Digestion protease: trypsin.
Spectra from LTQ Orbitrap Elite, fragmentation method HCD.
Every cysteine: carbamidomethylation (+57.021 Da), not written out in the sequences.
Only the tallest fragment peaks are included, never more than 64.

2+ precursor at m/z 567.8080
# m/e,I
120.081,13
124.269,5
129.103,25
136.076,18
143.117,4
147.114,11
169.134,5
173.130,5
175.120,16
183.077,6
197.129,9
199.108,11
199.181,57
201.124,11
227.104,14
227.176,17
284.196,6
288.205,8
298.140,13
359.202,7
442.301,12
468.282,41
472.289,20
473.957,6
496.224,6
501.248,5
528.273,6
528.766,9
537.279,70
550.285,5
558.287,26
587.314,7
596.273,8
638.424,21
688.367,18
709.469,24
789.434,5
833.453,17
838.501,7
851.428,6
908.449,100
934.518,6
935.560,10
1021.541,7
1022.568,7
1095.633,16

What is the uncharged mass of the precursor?
1133.601 Da, obtained as 2 × (m/z − 1.00728).

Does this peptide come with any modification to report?
None to report.

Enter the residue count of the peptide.
Residues: 10.

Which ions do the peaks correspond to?
136.076	immonium Y
175.120	y1+
199.181	a2+
227.176	b2+
284.196	b3+
359.202	y3+
472.289	y4+
587.314	y5+
688.367	y6+
851.428	y7+
908.449	y8+
1021.541	y9+

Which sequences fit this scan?
IIGYTDLPSR 90%

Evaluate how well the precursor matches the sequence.
Error in ppm: -5.8 (calculated m/z 567.8113).